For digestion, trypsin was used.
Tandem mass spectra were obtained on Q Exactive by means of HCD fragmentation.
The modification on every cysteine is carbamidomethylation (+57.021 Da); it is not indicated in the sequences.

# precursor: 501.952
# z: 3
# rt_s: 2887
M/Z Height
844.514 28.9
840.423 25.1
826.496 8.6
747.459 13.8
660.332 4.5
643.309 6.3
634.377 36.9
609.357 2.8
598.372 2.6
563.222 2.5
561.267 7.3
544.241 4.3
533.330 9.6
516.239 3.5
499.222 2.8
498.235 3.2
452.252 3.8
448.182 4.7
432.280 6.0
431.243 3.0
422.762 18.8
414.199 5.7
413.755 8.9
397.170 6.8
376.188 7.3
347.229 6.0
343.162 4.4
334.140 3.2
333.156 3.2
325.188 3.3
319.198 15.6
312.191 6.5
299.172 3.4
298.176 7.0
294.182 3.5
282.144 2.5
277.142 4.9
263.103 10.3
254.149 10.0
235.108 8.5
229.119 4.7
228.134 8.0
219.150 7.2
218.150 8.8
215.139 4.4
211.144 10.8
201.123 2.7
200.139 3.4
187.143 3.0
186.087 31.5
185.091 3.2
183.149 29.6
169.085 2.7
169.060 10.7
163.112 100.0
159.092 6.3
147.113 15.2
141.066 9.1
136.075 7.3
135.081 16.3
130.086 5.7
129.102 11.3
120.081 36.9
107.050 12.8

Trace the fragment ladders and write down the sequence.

Precursor record: m/z 501.952 | charge 3+ | neutral mass 1502.834 Da.

y ladder (C-terminus first), start = water + proton (19.018):
y1 147.113: +128.095 = K
y2 218.150: +71.037 = A
y3 319.198: +101.048 = T
y4 432.280: +113.082 = L/I
y5 533.330: +101.050 = T
y6 634.377: +101.047 = T
y7 747.459: +113.082 = L/I
y8 844.514: +97.055 = P
The last y ion falls 659.33 short of MH+, which corresponds to an open gap

For the b series, read from the N-terminus and start from a proton (1.007):
b2 186.087: +185.080 = a gap (could be A + N, or G + Q, in either order)
b3 299.172: +113.085 = L/I
b4 414.199: +115.027 = D
b5 561.267: +147.068 = F
b6 660.332: +99.065 = V

These singly charged ions give only part of the sequence: <gap 185.080>LDFVPLTTLTAK. Each L may be isoleucine.

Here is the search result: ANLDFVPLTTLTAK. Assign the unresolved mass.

The gap of 185.080 is AN, calculated 185.080.
Its calculated mass is 1502.834 Da, and the precursor gives 1502.834.

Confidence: 99%
Marked peaks:
147.11 y1
218.15 y2
319.20 y3
432.28 y4
533.33 y5
634.38 y6
747.46 y7
844.51 y8
422.76 y8 2+
186.09 b2
299.17 b3
414.20 b4
561.27 b5
660.33 b6
129.10 y1-H2O
130.09 y1-NH3
200.14 y2-H2O
201.12 y2-NH3
826.50 y8-H2O
413.76 y8-H2O 2+
169.06 b2-NH3
282.14 b3-NH3
397.17 b4-NH3
544.24 b5-NH3
643.31 b6-NH3
183.15 int. PL-CO
187.14 int. LT-CO
211.14 int. PL
215.14 int. LT
228.13 int. NL
229.12 int. LD
235.11 int. DF-CO
263.10 int. DF
294.18 int. PLT-H2O
312.19 int. PLT
343.16 int. NLD
376.19 int. LDF
120.08 imm. F